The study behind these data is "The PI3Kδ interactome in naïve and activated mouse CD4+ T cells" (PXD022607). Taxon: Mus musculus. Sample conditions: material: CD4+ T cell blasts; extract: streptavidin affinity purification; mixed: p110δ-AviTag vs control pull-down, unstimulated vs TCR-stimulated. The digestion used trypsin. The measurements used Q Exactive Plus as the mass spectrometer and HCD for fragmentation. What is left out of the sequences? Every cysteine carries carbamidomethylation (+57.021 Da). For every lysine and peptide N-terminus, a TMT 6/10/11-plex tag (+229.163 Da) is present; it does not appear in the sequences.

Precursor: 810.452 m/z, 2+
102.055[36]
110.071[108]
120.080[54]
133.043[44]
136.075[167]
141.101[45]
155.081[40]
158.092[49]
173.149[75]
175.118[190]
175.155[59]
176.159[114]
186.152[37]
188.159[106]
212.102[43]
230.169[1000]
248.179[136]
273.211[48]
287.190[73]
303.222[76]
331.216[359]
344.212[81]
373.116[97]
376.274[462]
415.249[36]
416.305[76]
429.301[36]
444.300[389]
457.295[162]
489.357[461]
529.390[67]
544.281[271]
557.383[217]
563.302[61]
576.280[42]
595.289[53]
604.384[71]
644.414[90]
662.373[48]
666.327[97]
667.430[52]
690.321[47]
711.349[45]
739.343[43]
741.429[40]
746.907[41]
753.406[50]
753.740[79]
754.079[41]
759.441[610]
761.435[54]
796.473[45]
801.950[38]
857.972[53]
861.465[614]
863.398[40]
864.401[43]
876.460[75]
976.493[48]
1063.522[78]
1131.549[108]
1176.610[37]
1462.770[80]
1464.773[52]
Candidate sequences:
1) TLISDPCDIK	99%
Mods: only the fixed ones
Calculated mass: 1618.9006 Da
Share of listed intensity explained: 61%
Species: Mus musculus
Residues the ladder does not order: P6-C7
Matched peaks:
imm C(cam) 133.04
intact tag 230.17
a1 303.22
b1 331.22
int. DPC 373.12
y1 376.27
a2 416.31
b2 444.30
y2 489.36
a3 529.39
b3 557.38
y3 604.38
b4 644.41
b5-H2O 741.43
b5 759.44
y5 861.47
y6 976.49
y7 1063.52
b8 1131.55
y8 1176.61